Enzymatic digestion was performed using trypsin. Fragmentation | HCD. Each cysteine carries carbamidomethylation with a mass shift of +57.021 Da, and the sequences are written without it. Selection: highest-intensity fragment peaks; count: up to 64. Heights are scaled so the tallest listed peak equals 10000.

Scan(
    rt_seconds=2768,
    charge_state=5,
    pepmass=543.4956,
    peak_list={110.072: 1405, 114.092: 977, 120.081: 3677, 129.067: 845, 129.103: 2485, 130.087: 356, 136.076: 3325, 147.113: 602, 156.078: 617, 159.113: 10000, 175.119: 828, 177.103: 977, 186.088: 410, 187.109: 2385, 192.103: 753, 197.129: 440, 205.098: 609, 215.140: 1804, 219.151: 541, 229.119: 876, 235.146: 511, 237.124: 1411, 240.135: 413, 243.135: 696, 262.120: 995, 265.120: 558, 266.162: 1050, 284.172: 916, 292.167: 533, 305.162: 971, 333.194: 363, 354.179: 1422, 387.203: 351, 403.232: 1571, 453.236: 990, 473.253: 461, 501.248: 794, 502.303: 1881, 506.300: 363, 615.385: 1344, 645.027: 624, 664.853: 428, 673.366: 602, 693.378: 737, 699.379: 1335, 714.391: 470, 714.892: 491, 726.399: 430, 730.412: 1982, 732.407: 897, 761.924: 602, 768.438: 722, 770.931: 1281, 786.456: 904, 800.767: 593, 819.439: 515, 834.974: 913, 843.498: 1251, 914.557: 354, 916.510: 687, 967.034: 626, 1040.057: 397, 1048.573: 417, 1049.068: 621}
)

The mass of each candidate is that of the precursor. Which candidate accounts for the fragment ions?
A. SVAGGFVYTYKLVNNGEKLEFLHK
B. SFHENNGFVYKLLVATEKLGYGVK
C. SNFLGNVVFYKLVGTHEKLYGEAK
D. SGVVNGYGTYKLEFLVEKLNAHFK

Chosen: A (SVAGGFVYTYKLVNNGEKLEFLHK).

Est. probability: 99%
Marked peaks:
ion	m/z
y(1)	147.11
y(2)	284.17
y(5)	673.37
y(6)	786.46
y(7)	914.56
y(11) 2+	664.85
y(12) 2+	714.39
y(13) 2+	770.93
y(14) 2+	834.97
y(15) 2+	916.51
y(16) 2+	967.03
y(16) 3+	645.03
y(17) 2+	1048.57
y(17) 3+	699.38
y(18) 3+	732.41
y(21) 3+	819.44
b(2)	187.11
b(13) 2+	693.38
y(1)-H2O	129.10
y(1)-NH3	130.09
y(2)-H2O	266.16
y(6)-H2O	768.44
y(13)-H2O 2+	761.92
y(17)-NH3 2+	1040.06
b(3)-H2O	240.14
b(5)-H2O	354.18
b(6)-H2O	501.25
a(2)	159.11
internal AG	129.07
internal GF-CO	177.10
internal AGG	186.09
internal GF	205.10
internal LE-CO	215.14
internal YT-CO	237.12
internal LE	243.14
internal GGF	262.12
internal YT	265.12
internal YK	292.17
internal TYKL	506.30
imm(H)	110.07
imm(F)	120.08
imm(Y)	136.08
y(12) 2+ M+1	714.89
y(17) 2+ M+1	1049.07